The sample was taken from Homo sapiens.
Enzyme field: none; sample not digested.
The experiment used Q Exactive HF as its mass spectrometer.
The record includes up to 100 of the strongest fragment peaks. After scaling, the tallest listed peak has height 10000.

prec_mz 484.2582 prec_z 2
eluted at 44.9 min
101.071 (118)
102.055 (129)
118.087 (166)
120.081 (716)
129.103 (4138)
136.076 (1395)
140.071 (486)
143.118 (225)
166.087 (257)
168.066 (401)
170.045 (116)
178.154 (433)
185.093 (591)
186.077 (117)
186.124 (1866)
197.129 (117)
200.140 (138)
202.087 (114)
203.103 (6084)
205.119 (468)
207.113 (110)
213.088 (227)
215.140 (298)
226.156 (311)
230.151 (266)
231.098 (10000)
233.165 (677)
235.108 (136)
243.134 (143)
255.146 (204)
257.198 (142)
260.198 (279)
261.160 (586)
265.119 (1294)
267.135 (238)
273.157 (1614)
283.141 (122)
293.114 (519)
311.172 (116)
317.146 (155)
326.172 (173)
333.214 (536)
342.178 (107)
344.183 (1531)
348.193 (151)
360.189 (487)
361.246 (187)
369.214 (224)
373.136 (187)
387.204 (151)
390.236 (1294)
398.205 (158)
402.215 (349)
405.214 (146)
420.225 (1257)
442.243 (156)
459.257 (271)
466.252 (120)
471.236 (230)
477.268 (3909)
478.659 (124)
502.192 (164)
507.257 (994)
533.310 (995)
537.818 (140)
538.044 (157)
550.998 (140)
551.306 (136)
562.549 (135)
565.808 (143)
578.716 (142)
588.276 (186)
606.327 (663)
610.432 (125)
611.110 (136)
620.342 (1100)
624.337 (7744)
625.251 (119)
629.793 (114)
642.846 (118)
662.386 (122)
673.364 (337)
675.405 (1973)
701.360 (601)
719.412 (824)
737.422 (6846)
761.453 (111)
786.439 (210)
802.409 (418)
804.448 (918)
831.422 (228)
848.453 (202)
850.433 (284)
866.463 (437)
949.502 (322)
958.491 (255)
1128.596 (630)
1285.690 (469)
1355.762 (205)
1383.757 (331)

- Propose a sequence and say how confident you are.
  1. TEIFSGKSV (confidence 99%)

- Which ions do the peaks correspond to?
  118.087	y1
205.119	y2
333.214	y3
390.236	y4
477.268	y5
624.337	y6
737.422	y7
369.214	y7++
866.463	y8
231.098	b2
344.183	b3
850.433	b8
459.257	y5-H2O
606.327	y6-H2O
719.412	y7-H2O
848.453	y8-H2O
213.088	b2-H2O
326.172	b3-H2O
203.103	a2
186.124	internal-GK
207.113	internal-FS-CO
215.140	internal-EI-CO
233.165	internal-IF-CO
235.108	internal-FS
243.134	internal-EI
255.146	internal-SGK-H2O
261.160	internal-IF
273.157	internal-SGK
348.193	internal-IFS
360.189	internal-SGKS
405.214	internal-IFSG
420.225	internal-FSGK
102.055	imm E
120.081	imm F

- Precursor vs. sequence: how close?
  The theoretical m/z is 484.2584, which gives an error of -0.4 ppm.

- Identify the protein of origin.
  Tyrosine-protein phosphatase non-receptor type 23 (PTPN23, Q9H3S7), residues 97 to 105.